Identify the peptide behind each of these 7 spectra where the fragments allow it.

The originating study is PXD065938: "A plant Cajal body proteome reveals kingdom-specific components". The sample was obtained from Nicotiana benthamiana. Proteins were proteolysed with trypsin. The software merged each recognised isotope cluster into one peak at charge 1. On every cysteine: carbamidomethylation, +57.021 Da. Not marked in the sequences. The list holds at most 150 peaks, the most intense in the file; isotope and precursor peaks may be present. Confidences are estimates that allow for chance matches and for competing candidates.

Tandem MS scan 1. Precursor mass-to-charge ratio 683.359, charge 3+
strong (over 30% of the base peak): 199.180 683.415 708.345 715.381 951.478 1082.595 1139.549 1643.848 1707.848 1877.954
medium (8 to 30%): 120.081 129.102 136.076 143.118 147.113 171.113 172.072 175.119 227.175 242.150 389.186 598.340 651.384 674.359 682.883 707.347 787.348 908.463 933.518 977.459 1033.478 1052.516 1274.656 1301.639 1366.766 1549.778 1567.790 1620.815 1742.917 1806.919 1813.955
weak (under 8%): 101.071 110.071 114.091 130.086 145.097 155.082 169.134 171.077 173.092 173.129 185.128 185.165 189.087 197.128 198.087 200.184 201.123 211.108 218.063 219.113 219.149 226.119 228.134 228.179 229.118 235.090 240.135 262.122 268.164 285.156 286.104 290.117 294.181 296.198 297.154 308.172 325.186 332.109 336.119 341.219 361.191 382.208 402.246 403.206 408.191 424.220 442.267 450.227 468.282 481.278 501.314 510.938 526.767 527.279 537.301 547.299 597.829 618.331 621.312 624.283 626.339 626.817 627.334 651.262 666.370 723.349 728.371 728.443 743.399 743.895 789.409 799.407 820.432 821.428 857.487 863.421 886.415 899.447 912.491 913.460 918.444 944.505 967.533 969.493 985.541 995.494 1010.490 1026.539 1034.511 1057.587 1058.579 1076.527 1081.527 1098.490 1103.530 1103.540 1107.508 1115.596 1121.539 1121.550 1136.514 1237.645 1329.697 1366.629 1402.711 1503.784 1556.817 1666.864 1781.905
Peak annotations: 175.119 (y1); 1274.656 (y11); 1402.711 (y12); 1549.778 (y13); 1620.815 (y14); 1707.848 (y15); 1806.919 (y16); 1877.954 (y17); 171.113 (b2); 242.150 (b3); 341.219 (b4); 1556.817 (y14-CH4SO); 1643.848 (y15-CH4SO); 1742.917 (y16-CH4SO); 1813.955 (y17-CH4SO); 481.278 (b6-H2O); 143.118 (a2); 101.071 (imm. Q); 120.081 (imm. F)
Leading candidate: AVAVSAFQSETPRPVM[Oxidation]VSR
How sure: 35%
Observed mass: 2047.055 Da

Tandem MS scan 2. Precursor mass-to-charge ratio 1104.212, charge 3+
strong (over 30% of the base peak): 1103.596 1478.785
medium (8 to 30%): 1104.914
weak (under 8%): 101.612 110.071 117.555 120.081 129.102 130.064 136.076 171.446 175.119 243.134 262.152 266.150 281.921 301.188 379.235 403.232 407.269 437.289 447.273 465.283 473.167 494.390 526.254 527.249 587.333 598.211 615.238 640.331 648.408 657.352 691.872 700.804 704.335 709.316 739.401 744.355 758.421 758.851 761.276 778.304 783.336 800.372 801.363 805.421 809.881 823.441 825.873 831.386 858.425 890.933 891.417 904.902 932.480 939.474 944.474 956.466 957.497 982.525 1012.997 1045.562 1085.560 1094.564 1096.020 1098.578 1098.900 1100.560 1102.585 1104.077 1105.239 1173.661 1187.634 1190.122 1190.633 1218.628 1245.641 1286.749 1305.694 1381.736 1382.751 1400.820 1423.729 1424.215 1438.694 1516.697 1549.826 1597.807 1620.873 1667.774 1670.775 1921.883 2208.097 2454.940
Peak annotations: 175.119 (y1); 403.232 (y3); 744.355 (y6); 831.386 (y7); 944.474 (y8); 1100.560 (y10); 1381.736 (y13); 1478.785 (y14); 1549.826 (y15); 1620.873 (y16); 615.238 (b7); 778.304 (b8); 1516.697 (b15); 598.211 (b7-NH3); 761.276 (b8-NH3); 1670.775 (b17-H2O); 243.134 (int. EL); 266.150 (int. APP); 379.235 (int. PPAL); 527.249 (int. PVSNE); 640.331 (int. PVSNEL); 136.076 (imm. Y); 1382.751 (y13 M+1)
Leading candidate: ADENGGAYPVSNELVTAAAPPALGVLSPEDIDR as its M+2 isotope
How sure: 85%
Theoretical neutral mass: 3307.6208 Da
Matched intensity: 38%
Observed mass: 3309.614 Da (M+2 peak)

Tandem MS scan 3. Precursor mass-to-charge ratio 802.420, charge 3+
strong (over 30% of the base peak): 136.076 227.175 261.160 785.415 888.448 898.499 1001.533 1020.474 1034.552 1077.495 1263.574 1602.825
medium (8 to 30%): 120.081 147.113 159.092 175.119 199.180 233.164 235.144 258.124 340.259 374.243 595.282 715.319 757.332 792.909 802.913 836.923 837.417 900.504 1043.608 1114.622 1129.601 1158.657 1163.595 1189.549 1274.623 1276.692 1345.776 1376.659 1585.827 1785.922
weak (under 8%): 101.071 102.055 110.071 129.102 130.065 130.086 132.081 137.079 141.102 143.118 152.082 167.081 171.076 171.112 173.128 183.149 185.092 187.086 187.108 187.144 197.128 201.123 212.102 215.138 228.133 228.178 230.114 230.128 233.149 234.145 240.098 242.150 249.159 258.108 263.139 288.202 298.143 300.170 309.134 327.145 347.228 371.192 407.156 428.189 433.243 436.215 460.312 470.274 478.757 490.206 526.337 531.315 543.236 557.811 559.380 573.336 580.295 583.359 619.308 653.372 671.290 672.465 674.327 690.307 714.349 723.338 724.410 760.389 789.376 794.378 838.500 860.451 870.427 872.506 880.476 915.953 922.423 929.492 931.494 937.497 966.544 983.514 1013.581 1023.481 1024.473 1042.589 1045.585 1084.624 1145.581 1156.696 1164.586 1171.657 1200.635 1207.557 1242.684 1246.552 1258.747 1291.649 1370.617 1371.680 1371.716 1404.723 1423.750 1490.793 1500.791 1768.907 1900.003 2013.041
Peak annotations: 147.113 (y1); 173.128 (y3^2); 531.315 (y5); 880.476 (y8); 937.497 (y9); 1034.552 (y10); 1163.595 (y11); 1291.649 (y12); 1404.723 (y13); 760.389 (b6); 888.448 (b7); 1001.533 (b8); 1114.622 (b9); 557.811 (b9^2); 1242.684 (b10); 1371.716 (b11); 129.102 (y1-H2O); 130.086 (y1-NH3); 1145.581 (y11-H2O); 1274.623 (y12-NH3); 1500.791 (y14-NH3); 197.128 (b2-CH4SO); 436.215 (b7-NH3^2); 983.514 (b8-H2O); 860.451 (a7); 371.192 (int. ELQ); 101.071 (imm. Q); 102.055 (imm. E); 136.076 (imm. Y); 137.079 (imm. Y M+1)
Leading candidate: M[Oxidation]LKEELQLLQEPGSYVGEVVK
How sure: 90%
Theoretical neutral mass: 2404.2560 Da
Matched intensity: 22%
Observed mass: 2404.238 Da

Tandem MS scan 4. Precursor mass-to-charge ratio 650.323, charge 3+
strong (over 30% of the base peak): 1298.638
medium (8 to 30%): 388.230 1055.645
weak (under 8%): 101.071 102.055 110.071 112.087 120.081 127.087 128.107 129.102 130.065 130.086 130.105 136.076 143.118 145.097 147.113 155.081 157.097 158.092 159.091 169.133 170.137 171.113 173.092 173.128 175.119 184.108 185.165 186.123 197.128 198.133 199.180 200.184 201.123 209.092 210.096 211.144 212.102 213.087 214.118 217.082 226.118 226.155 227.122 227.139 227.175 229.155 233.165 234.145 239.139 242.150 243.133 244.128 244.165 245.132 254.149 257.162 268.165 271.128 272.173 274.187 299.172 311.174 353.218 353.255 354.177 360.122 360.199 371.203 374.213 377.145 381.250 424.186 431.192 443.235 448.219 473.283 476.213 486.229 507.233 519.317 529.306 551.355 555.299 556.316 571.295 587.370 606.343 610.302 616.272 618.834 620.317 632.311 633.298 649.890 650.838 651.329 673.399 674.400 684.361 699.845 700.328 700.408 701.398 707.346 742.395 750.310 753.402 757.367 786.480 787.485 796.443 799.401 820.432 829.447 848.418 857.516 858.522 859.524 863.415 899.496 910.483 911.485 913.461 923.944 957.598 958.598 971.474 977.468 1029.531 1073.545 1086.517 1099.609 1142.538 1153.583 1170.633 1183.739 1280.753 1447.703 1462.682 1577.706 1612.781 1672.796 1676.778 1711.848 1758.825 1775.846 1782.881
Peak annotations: 175.119 (y1); 360.199 (y3); 507.233 (y4); 620.317 (y5); 863.415 (y7); 977.468 (y8); 1462.682 (y12); 1577.706 (y13); 1676.778 (y14); 1775.846 (y15); 923.944 (y16^2); 173.092 (b2); 971.474 (b9); 1142.538 (b11); 158.092 (y1-NH3); 443.235 (y4-CH4SO); 556.316 (y5-CH4SO); 742.395 (y6-CH4SO); 913.461 (y8-CH4SO); 1612.781 (y14-CH4SO); 1711.848 (y15-CH4SO); 1758.825 (y15-NH3); 1782.881 (y16-CH4SO); 155.081 (b2-H2O); 254.149 (b3-H2O); 353.218 (b4-H2O); 145.097 (a2); 244.165 (a3); 101.071 (imm. Q); 112.087 (imm. R-NH3); 159.091 (imm. W)
Leading candidate: TAVVDRDVDNGWLM[Oxidation]GQR as its M+1 isotope
How sure: 50%
Observed mass: 1947.947 Da (M+1 peak)

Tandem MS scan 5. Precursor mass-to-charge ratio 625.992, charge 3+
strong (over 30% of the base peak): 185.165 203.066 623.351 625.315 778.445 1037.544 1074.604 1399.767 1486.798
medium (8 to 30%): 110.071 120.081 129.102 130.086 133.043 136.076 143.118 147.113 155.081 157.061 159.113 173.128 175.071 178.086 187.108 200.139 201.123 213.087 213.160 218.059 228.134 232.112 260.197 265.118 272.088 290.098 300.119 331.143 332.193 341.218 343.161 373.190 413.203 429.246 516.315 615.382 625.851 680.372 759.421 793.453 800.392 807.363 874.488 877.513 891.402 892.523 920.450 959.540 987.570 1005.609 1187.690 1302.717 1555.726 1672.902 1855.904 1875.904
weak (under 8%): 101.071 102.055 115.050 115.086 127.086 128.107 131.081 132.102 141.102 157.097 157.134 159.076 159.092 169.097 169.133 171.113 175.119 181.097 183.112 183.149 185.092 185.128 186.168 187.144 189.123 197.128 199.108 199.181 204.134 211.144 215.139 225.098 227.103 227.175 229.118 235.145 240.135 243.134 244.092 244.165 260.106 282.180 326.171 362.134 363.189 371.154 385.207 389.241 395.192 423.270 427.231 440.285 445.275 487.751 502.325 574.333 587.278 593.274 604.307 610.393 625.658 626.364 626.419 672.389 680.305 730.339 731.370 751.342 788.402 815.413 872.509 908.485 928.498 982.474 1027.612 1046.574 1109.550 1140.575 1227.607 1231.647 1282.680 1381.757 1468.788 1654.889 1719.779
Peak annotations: 147.113 (y1); 260.197 (y2); 389.241 (y3); 502.325 (y4); 874.488 (y7); 987.570 (y8); 1074.604 (y9); 1187.690 (y10); 1302.717 (y11); 1399.767 (y12); 1486.798 (y13); 1672.902 (y15); 203.066 (b2); 290.098 (b3); 129.102 (y1-H2O); 130.086 (y1-NH3); 1381.757 (y12-H2O); 1468.788 (y13-H2O); 1654.889 (y15-H2O); 272.088 (b3-H2O); 371.154 (b4-H2O); 175.071 (a2); 625.658 (precursor^3); 300.119 (int. SPD); 326.171 (int. PDI); 413.203 (int. SPDI); 102.055 (imm. E)
Leading candidate: SDSVSPDISIDEKIELK as its M+1 isotope
How sure: 99%
Theoretical neutral mass: 1873.9521 Da
Matched intensity: 34%
Observed mass: 1874.954 Da (M+1 peak)

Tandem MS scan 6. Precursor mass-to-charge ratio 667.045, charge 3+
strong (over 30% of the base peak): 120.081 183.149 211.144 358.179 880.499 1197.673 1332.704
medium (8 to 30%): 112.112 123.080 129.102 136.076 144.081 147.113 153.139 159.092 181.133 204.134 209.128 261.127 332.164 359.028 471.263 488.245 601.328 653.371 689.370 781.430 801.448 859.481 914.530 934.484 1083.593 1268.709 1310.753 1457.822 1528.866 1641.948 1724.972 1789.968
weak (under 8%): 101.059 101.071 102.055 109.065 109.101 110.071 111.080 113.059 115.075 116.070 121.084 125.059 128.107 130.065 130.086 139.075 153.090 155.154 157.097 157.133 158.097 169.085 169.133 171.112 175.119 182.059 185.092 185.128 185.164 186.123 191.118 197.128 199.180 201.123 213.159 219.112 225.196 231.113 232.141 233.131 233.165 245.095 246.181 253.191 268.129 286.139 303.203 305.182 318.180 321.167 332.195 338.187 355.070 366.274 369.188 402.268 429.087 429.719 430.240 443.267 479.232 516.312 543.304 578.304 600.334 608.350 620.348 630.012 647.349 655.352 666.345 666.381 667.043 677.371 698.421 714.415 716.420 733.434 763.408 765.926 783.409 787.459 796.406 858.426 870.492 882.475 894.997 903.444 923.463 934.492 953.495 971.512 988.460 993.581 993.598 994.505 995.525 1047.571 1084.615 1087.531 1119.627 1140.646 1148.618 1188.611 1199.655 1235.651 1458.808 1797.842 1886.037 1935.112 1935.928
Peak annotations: 147.113 (y1); 204.134 (y2); 303.203 (y3); 402.268 (y4); 516.312 (y5); 653.371 (y6); 781.430 (y7); 880.499 (y8); 993.581 (y9); 1140.646 (y10); 1197.673 (y11); 1310.753 (y12); 1457.822 (y13); 1528.866 (y14); 1641.948 (y15); 894.997 (y16^2); 211.144 (b2); 358.179 (b3); 471.263 (b4); 689.370 (b6); 859.481 (b8); 1119.627 (b10); 129.102 (y1-H2O); 130.086 (y1-NH3); 186.123 (y2-H2O); 112.112 (a1); 183.149 (a2); 443.267 (a4); 667.043 (precursor^3); 157.097 (int. VG); 157.133 (int. LA-CO); 171.112 (int. LG); 185.128 (int. LA); 185.164 (int. IV-CO); 191.118 (int. AF-CO); 213.159 (int. IV); 219.112 (int. AF); 233.131 (int. M[Oxidation]L-CO); 261.127 (int. M[Oxidation]L); 318.180 (int. FLG); 332.164 (int. AM[Oxidation]L); 332.195 (int. LAF); 479.232 (int. M[Oxidation]LAF); 101.071 (imm. Q); 110.071 (imm. H); 120.081 (imm. F); 121.084 (imm. F M+1)
Leading candidate: [Delta:H(2)C(2)]-LAM[Oxidation]LAFLGFIVQHNVVGK
How sure: 90%
Theoretical neutral mass: 1998.1125 Da
Matched intensity: 45%
Observed mass: 1998.113 Da

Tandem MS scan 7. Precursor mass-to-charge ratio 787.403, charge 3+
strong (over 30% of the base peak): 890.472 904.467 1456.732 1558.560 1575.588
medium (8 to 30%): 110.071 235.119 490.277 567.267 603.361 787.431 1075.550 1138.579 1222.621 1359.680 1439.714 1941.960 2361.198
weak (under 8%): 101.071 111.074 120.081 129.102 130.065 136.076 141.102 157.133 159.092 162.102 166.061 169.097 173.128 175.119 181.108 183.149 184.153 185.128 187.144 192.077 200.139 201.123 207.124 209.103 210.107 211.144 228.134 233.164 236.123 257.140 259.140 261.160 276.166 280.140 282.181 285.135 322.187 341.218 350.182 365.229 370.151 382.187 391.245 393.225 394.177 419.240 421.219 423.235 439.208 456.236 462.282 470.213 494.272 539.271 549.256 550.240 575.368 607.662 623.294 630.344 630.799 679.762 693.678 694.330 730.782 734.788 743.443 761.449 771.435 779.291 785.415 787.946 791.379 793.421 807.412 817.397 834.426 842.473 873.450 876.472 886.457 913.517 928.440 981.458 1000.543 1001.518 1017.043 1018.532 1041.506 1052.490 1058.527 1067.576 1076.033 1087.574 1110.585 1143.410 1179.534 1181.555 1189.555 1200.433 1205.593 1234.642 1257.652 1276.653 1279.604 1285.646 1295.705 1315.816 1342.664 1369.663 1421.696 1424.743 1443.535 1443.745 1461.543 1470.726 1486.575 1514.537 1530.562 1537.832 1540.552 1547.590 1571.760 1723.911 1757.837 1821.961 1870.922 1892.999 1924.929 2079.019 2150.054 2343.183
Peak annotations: 175.119 (y1); 276.166 (y2); 423.235 (y3); 494.272 (y4); 793.421 (y7); 890.472 (y8); 1018.532 (y9); 1075.550 (y10); 1222.621 (y11); 1359.680 (y12); 1456.732 (y13); 1571.760 (y14); 1757.837 (y15); 1870.922 (y16); 1941.960 (y17); 2079.019 (y18); 693.678 (y18^3); 2150.054 (y19); 211.144 (b2); 282.181 (b3); 419.240 (b4); 490.277 (b5); 603.361 (b6); 904.467 (b8); 1001.518 (b9); 1138.579 (b10); 1285.646 (b11); 1342.664 (b12); 1470.726 (b13); 259.140 (y2-NH3); 873.450 (y8-NH3); 1058.527 (y10-NH3); 1205.593 (y11-NH3); 1439.714 (y13-NH3); 1924.929 (y17-NH3); 771.435 (b7-H2O); 886.457 (b8-H2O); 183.149 (a2); 391.245 (a4); 462.282 (a5); 575.368 (a6); 876.472 (a8); 1110.585 (a10); 1257.652 (a11); 141.102 (int. PA-CO); 157.133 (int. IA-CO); 169.097 (int. PA); 181.108 (int. AH-CO); 185.128 (int. IA); 207.124 (int. PH-CO); 209.103 (int. AH); 235.119 (int. PH); 257.140 (int. HF-CO); 280.140 (int. AHA); 285.135 (int. HF); 322.187 (int. IAH); 382.187 (int. PHF); 393.225 (int. IAHA); 439.208 (int. PHFG); 470.213 (int. HFGQ); 567.267 (int. PHFGQ); 101.071 (imm. Q); 110.071 (imm. H); 120.081 (imm. F); 159.092 (imm. W); 111.074 (imm. H M+1); 184.153 (a2 M+1); 210.107 (int. AH M+1); 236.123 (int. PH M+1)
Leading candidate: PIAHAIWDPHFGQPAVEAFTR
How sure: 90%
Theoretical neutral mass: 2359.1862 Da
Matched intensity: 69%
Observed mass: 2359.187 Da